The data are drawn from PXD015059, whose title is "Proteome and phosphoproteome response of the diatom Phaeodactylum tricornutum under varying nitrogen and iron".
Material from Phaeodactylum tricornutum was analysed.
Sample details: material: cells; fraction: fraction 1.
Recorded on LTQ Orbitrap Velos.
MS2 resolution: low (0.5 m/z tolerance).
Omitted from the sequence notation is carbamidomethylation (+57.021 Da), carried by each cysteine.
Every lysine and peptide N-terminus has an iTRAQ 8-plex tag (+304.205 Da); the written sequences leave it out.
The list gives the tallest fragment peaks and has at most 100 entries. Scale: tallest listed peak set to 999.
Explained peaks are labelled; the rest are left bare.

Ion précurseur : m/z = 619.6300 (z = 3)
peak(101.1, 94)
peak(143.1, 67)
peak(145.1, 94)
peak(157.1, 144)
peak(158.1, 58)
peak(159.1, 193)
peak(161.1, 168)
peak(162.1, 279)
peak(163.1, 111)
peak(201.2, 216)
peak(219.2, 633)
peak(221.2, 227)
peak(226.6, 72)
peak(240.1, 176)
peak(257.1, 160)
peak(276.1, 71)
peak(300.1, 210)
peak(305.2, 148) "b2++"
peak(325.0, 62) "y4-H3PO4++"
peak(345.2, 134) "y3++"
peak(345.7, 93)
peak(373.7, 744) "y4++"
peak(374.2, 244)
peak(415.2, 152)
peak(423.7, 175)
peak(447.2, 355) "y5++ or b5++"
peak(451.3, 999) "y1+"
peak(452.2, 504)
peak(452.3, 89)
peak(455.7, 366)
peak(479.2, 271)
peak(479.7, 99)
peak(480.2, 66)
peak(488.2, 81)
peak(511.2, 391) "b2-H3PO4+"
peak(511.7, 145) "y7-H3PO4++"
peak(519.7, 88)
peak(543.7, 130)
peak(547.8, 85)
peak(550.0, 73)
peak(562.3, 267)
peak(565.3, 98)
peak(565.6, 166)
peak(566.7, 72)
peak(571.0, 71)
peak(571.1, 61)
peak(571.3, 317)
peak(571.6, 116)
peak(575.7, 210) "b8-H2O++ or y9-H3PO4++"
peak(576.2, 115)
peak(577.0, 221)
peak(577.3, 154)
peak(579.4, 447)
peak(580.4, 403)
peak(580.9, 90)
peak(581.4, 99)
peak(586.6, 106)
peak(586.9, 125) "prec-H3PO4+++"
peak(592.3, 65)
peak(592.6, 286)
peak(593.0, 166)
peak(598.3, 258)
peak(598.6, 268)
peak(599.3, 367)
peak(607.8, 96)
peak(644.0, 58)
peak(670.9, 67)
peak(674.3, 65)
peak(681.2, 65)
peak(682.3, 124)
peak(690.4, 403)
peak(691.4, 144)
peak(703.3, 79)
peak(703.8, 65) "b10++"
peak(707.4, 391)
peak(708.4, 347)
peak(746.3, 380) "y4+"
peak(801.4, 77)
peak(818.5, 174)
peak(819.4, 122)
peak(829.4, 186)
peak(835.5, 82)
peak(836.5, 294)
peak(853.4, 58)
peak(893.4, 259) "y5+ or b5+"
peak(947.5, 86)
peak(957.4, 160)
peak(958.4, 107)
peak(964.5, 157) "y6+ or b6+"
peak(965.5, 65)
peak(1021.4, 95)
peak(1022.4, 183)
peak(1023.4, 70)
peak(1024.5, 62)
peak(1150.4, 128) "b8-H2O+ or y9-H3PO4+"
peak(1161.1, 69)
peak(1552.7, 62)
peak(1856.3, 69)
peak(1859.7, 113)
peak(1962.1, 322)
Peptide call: S(+79.97)HGARAM(+15.99)GT(+79.97)GK
Assignment confidence: almost certain
Elemental formula: C56[13C]14H123N23[15N]2O27P2S | Monoisotopic mass: 1855.8627 Da | Error: +3.0 ppm | Order taken from the database: S1-H2, G3-M7, T9-G10